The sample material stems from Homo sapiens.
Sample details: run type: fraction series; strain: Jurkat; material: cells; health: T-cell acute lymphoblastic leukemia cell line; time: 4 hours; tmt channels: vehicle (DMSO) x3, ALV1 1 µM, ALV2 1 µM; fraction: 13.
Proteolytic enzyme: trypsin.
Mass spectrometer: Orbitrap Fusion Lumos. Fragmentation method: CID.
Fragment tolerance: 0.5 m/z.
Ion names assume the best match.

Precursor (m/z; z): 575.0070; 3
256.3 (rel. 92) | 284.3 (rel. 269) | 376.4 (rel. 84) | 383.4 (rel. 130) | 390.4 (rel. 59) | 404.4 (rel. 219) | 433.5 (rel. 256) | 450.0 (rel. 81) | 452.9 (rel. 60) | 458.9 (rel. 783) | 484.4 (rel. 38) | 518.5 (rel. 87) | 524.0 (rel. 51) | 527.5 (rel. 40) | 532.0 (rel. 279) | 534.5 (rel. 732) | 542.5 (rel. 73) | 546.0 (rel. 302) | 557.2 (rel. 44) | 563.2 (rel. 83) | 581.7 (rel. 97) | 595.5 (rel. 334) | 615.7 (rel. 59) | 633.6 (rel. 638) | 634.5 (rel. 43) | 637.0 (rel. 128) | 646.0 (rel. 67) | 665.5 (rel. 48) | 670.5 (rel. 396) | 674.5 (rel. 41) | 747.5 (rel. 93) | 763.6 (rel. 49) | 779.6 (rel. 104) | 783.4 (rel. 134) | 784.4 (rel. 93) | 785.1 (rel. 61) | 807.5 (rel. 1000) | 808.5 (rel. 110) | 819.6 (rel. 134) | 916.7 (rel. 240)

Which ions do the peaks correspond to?
807.5  b5
458.9  y6^2+
534.5  y3
633.6  y4
670.5  b4
595.5  b8^2+
546.0  b7^2+
433.5  y2
916.7  y6
404.4  b5^2+
819.6  y5
637.0  b9-H2O^2+
808.5  b5 isotope
518.5  y7-H2O^2+
376.4  y1
450.0  y6-H2O^2+ or y10-H2O^3+
542.5  b3
646.0  b9^2+
452.9  b6^2+
665.5  b10-H2O^2+
634.5  y4 isotope
527.5  y7^2+

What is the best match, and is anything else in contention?
- [TMT6plex]-QALQHPWVTGK[TMT6plex] - very high, 99%